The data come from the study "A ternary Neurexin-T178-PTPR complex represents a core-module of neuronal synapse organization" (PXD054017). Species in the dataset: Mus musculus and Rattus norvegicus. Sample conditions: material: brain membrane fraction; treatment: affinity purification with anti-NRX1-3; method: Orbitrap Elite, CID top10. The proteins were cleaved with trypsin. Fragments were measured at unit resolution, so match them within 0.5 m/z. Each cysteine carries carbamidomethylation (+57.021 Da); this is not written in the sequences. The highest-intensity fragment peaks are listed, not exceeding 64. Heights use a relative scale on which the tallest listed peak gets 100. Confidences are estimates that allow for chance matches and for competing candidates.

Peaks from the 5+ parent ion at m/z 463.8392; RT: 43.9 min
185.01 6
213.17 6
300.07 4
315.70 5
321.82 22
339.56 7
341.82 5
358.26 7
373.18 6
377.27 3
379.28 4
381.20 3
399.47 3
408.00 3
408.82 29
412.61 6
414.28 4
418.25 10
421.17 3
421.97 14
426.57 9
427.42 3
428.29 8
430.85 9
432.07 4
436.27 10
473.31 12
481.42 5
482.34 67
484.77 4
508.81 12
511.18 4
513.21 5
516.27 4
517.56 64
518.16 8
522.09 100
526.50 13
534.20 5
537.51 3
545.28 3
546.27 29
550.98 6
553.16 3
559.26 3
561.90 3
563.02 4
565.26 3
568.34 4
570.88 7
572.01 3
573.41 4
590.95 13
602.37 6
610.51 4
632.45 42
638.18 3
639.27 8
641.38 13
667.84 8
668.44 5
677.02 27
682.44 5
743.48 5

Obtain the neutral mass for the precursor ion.
Multiplying (m/z − 1.00728) by 5 gives a neutral mass of 2314.160 Da.

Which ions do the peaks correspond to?
516.27 (y4+) | 408.82 (y7++ +TAK) | 213.17 (b2+ +LV) | 517.56 (b9++) | 590.95 (b10++ +F) | 641.38 (b11++ +T) | 677.02 (b12++ +A) | 632.45 (b11-H2O++) | 667.84 (b12-H2O++)

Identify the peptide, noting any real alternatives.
{"LVPKHEEEAFTAFTAKPEDR": "very high, 99%"}

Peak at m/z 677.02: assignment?
The ion observed at m/z 677.02 is b12++. It represents the first 12 residues (LVPKHEEEAFTA), charge 2+.

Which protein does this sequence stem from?
Small ribosomal subunit protein mS34 (Mrps34, Q9JIK9, Mus musculus), residues 141 to 160.

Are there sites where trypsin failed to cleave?
Count: 1. Location: after K4.